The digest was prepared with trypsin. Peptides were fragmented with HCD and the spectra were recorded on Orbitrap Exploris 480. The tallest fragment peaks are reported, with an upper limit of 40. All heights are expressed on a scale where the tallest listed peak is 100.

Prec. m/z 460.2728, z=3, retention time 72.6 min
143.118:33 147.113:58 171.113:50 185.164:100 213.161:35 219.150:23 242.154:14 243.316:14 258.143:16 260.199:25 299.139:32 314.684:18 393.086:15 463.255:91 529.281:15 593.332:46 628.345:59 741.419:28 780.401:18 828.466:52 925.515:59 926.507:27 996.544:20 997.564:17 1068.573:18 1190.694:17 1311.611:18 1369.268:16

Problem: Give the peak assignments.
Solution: 147.113 is y1 +K, 628.345 is y6, 741.419 is y7 +L, 828.466 is y8 +S, 925.515 is y9 +P, 463.255 is y9^2+, 996.544 is y10 +A, 213.161 is b2 +VI, 185.164 is a2, 143.118 is internal VA-28, 171.113 is internal VA

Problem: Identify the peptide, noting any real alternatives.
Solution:
* VIVAAPSLGLSHSK: 99%